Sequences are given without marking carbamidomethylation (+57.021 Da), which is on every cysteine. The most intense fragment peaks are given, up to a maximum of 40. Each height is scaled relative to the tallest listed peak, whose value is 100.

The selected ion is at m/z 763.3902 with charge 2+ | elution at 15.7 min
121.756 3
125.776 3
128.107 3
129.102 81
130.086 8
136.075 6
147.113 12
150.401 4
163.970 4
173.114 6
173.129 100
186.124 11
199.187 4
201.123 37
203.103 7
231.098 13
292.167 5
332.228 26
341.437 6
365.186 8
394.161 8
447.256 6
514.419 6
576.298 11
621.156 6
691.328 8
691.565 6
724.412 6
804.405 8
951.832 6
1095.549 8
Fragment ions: 129.10 (y1-H2O), 130.09 (y1-NH3), 136.08 (immonium Y), 147.11 (y1), 173.13 (a2), 186.12 (int(GK)), 201.12 (b2), 203.10 (int(TE-CO)), 231.10 (int(TE)), 292.17 (int(YK)), 332.23 (y3), 394.16 (int(TEY)), 447.26 (y4), 576.30 (y5), 691.33 (y6), 804.41 (y7)
Match: TVTEYKIDEDGKK
Certainty: 99%
Calculated mass: 1524.7672 Da
Share of listed intensity explained: 81%
Backbone bonds with an ion: 7 of 12
Protein's organism: Homo sapiens

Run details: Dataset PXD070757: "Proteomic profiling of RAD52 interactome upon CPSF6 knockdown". Origin (species): Homo sapiens. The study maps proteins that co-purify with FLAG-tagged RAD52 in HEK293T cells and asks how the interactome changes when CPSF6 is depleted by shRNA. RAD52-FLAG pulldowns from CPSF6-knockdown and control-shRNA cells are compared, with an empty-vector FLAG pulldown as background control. Conditions of this sample: strain: HEK293T; material: cells; treatment: RAD52-FLAG bait; extract: anti-FLAG immunoprecipitation. Enzymatic digestion was performed using trypsin. Acquisition: HCD on Q Exactive.